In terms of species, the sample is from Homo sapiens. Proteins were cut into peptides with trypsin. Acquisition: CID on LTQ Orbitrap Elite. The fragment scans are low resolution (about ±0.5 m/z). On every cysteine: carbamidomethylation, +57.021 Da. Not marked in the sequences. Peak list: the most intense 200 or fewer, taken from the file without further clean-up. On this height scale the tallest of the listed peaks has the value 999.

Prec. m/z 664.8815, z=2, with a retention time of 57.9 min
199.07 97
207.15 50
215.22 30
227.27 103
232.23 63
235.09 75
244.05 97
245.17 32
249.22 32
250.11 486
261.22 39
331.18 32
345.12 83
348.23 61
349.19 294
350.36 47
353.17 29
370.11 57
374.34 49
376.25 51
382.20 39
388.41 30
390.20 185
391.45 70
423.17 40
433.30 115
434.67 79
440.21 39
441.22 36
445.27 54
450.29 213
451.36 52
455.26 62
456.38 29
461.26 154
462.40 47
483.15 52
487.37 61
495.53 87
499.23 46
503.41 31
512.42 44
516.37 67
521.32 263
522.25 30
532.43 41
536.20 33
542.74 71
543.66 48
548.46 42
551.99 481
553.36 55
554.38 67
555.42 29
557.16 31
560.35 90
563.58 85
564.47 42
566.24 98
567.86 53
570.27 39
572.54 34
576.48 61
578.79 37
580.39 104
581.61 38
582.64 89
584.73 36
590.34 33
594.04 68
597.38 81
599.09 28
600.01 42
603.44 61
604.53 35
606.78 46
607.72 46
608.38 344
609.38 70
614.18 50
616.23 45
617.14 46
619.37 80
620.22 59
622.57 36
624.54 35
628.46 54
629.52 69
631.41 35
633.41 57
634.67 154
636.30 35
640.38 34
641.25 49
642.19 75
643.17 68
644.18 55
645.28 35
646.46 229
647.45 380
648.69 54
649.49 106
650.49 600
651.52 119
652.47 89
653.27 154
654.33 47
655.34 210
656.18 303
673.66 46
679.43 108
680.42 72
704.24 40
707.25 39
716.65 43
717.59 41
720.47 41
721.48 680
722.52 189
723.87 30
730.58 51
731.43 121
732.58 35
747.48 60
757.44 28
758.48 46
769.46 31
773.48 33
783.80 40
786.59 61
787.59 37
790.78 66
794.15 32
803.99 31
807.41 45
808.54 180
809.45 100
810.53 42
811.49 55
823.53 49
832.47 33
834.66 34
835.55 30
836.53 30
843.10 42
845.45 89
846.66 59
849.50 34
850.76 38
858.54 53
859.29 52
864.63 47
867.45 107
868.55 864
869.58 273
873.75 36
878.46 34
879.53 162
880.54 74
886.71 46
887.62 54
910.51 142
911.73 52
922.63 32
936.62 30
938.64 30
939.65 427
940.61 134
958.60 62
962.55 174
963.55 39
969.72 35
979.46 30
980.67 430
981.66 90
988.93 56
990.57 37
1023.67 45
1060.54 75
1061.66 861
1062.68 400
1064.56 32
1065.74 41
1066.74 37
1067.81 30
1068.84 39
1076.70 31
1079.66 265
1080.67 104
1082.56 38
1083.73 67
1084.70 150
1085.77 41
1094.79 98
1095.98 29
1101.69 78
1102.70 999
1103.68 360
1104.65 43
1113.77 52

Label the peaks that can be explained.
m/z 250.11: y2
m/z 349.19: y3
m/z 450.29: y4
m/z 521.32: y5
m/z 650.49: y6
m/z 721.48: y7
m/z 868.55: y8
m/z 939.65: y9
m/z 1102.70: y10
m/z 551.99: y10^2
m/z 227.27: b2
m/z 390.20: b3
m/z 461.26: b4
m/z 608.38: b5
m/z 679.43: b6
m/z 808.54: b7
m/z 879.53: b8
m/z 980.67: b9
m/z 1079.66: b10
m/z 1084.70: y10-18
m/z 962.55: b9-18
m/z 1061.66: b10-18
m/z 199.07: a2
m/z 580.39: a5
m/z 433.30: a4 or y4-17
m/z 656.18: parent-18^2
m/z 350.36: y3 13C
m/z 451.36: y4 13C
m/z 462.40: b4 13C
m/z 522.25: y5 13C
m/z 609.38: b5 13C
m/z 651.52: y6 13C
m/z 722.52: y7 13C
m/z 809.45: b7 13C
m/z 869.58: y8 13C
m/z 880.54: b8 13C
m/z 940.61: y9 13C
m/z 963.55: b9-18 13C
m/z 981.66: b9 13C
m/z 1062.68: b10-18 13C
m/z 1080.67: b10 13C
m/z 1085.77: y10-18 13C
m/z 1103.68: y10 13C

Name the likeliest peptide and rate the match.
LLYAFAEATVPK(+6) - high, 99%